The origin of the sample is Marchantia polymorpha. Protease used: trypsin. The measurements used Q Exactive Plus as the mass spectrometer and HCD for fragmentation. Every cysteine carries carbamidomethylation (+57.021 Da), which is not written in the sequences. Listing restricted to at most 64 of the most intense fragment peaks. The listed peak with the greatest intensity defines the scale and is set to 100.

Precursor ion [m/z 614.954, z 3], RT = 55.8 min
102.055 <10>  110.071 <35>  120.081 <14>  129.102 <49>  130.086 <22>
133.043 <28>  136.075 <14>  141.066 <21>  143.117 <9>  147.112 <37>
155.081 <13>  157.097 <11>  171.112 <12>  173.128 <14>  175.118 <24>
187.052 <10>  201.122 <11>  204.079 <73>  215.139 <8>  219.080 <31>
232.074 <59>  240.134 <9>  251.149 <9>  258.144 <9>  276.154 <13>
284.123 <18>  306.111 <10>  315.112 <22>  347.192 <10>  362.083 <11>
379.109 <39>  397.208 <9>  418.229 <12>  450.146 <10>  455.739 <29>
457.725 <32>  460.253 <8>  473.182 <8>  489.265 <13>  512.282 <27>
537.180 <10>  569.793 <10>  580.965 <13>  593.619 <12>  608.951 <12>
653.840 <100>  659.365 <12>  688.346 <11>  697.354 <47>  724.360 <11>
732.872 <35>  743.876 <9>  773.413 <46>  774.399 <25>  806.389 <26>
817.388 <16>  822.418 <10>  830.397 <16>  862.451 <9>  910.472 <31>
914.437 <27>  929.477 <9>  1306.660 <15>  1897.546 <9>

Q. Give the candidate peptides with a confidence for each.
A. CAM[Oxidation]ASPADIHNAVAAAEK
Reliability: confident

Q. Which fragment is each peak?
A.
102.055 E immonium
110.071 H immonium
129.102 y1-H2O
130.086 y1-NH3
133.043 a1
143.117 internal AV-CO
147.112 y1
171.112 internal AV
204.079 a2
219.080 internal AM[Oxidation]
232.074 b2
251.149 internal IH
258.144 y2-H2O
276.154 y2
284.123 internal PAD
306.111 internal M[Oxidation]AS
315.112 b3-CH4SO
347.192 y3
379.109 b3
397.208 internal PADI
418.229 y4
450.146 b4
455.739 y9 2+
473.182 b5-CH4SO
489.265 y5
512.282 y10 2+
537.180 b5
569.793 y11 2+
593.619 precursor-CH4SO 3+
608.951 precursor-H2O 3+
653.840 y13 2+
659.365 y7
688.346 y14-H2O 2+
697.354 y14 2+
724.360 y15-NH3 2+
732.872 y15 2+
773.413 y8
806.389 y16 2+
910.472 y9
1306.660 y13

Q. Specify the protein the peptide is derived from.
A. NADP-dependent glyceraldehyde-3-phosphate dehydrogenase (Mp_1g26970, A0AAF6AUQ1), residues 672 to 689 (shared; other genes: 1).

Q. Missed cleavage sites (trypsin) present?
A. It has none.

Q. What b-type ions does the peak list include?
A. b2, b3, b4 and b5.

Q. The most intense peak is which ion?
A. m/z 653.840 is y13 2+: the last 13 residues (PADIHNAVAAAEK), charge 2+.